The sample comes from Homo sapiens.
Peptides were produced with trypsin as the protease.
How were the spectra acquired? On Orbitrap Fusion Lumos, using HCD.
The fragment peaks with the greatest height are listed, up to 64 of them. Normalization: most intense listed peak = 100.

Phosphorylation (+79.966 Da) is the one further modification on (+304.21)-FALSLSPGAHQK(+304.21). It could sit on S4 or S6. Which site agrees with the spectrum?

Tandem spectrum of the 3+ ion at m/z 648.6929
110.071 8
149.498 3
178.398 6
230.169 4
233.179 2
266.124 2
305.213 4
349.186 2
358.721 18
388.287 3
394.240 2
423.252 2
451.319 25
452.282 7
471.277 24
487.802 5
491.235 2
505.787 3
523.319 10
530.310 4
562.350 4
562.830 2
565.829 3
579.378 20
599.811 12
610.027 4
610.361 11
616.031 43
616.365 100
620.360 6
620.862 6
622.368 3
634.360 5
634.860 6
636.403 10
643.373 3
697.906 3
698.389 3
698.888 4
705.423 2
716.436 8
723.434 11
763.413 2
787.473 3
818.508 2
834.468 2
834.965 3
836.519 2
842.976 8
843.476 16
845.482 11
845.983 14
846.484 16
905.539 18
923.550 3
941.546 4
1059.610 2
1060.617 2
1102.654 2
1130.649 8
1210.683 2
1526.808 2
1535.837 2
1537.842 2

The ion evidence from b4 at 723.434 and b5 at 836.519 matches a modified S6 and not a modification on S4. With the modification at S6, the peptide reads (+304.21)-FALSLS(+79.97)PGAHQK(+304.21).

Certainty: very strong, 99%
What each peak is: 451.32 (y1), 579.38 (y2), 716.44 (y3), 358.72 (y3 2+), 787.47 (y4), 394.24 (y4 2+), 941.55 (y6), 471.28 (y6 2+), 452.28 (b1), 523.32 (b2), 636.40 (b3), 723.43 (b4), 836.52 (b5), 562.35 (y2-NH3), 505.79 (y7-H3PO4 2+), 1210.68 (y9-H3PO4), 697.91 (y11-H3PO4 2+), 705.42 (b4-H2O), 818.51 (b5-H2O), 905.54 (b6-H3PO4), 1059.61 (b8-H3PO4), 1130.65 (b9-H3PO4), 634.36 (b10-H3PO4 2+), 698.39 (b11-H3PO4 2+), 616.03 (p-H3PO4 3+), 266.12 (internal-HQ), 491.24 (internal-PGAHQ), 110.07 (Imm-H), 305.21 (cleaved tag), 634.86 (b10-H3PO4 2+ iso1), 698.89 (b11-H3PO4 2+ iso1), 1060.62 (b8-H3PO4 iso1)